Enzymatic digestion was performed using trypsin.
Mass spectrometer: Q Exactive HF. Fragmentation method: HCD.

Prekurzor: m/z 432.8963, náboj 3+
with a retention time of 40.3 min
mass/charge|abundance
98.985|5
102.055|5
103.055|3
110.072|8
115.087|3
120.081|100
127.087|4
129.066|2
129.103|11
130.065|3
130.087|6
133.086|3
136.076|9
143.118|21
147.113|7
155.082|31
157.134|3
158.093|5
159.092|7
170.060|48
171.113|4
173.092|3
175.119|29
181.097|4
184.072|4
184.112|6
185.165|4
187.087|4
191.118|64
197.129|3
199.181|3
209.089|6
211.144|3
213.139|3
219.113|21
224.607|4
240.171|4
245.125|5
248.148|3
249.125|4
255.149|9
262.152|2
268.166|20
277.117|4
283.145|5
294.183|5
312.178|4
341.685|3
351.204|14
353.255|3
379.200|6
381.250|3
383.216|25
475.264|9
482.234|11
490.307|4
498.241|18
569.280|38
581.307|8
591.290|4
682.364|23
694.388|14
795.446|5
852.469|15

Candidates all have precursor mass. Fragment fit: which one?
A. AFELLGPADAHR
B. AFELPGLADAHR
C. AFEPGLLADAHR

The peptide is AFEPGLLADAHR (C). Series b and y, matched ions: 7 for A, 9 for B and 11 for C.

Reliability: 99%
Explained peaks: {"102.055": "immonium E", "110.072": "immonium H", "120.081": "immonium F", "127.087": "internal PG-CO", "143.118": "internal GL-CO", "155.082": "internal PG", "158.093": "y1-NH3", "171.113": "internal GL", "175.119": "y1", "191.118": "a2", "219.113": "b2", "249.125": "internal FE-CO", "268.166": "internal PGL", "277.117": "internal FE", "312.178": "y2", "341.685": "y6^2", "381.250": "internal PGLL", "383.216": "y3", "475.264": "y9^2", "498.241": "y4", "569.280": "y5", "682.364": "y6", "795.446": "y7", "852.469": "y8"}